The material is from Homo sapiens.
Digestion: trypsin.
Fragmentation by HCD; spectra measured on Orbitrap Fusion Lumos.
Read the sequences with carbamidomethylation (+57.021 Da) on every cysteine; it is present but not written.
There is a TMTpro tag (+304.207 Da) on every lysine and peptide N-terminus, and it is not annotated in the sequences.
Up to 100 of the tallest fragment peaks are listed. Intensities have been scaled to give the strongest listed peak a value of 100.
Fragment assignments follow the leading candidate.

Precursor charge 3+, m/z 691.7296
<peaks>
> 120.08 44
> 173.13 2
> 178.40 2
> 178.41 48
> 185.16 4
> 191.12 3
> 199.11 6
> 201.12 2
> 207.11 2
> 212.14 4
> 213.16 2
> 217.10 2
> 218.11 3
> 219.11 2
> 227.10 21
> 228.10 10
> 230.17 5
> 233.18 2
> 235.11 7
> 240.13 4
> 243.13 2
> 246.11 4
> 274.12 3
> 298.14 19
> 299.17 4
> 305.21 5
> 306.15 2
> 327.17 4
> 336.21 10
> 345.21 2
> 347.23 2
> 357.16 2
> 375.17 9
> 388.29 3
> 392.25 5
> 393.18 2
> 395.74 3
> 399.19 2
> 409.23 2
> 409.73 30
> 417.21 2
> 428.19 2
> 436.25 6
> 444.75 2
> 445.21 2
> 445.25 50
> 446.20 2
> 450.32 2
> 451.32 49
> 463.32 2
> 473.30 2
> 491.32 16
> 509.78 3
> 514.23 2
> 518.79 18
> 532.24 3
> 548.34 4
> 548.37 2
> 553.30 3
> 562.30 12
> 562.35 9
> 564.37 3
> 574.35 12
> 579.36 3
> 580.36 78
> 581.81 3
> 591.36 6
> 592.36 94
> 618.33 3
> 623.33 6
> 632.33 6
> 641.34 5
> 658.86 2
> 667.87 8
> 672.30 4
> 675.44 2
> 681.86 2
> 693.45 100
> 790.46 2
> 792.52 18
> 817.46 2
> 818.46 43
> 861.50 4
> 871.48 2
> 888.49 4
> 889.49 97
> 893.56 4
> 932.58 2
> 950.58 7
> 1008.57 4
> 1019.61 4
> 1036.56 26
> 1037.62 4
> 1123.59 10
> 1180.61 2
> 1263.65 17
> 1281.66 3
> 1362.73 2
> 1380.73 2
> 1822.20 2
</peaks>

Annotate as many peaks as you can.
451.32	y1
580.36	y2
693.45	y3
347.23	y3^2+
792.52	y4
893.56	y5
950.58	y6
1037.62	y7
392.25	b1
491.32	b2
592.36	b3
818.46	b5
889.49	b6
1036.56	b7
1123.59	b8
1180.61	b9
1281.66	b10
1380.73	b11
562.35	y2-18
675.44	y3-18
932.58	y6-18
1019.61	y7-18
473.30	b2-18
574.35	b3-18
871.48	b6-18
1263.65	b10-18
1362.73	b11-18
463.32	a2
564.37	a3
790.46	a5
861.50	a6
1008.57	a7
173.13	int(VT-28)
185.16	int(VI-28)
191.12	int(AF-28)
199.11	int(TP)
201.12	int(VT)
207.11	int(FS-28)
213.16	int(VI)
217.10	int(FS-18)
219.11	int(AF)
227.10	int(PE)
228.10	int(SGT-18)
235.11	int(FS)
243.13	int(IE)
246.11	int(SGT)
298.14	int(PEA)
306.15	int(AFS)
393.18	int(FSGT)
399.19	int(TPEA)
445.21	int(PEAF)
532.24	int(PEAFS)
120.08	Imm-F
305.21	tag ion

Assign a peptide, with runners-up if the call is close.
SVTPEAFSGTVIEK
How sure: firm

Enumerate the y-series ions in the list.
y1, y2, y3, y4, y5, y6 and y7.

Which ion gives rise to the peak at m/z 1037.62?
What appears at m/z 1037.62 is y7, namely the last 7 residues (SGTVIEK), charge 1+.

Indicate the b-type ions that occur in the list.
b1, b2, b3, b5, b6, b7, b8, b9, b10 and b11.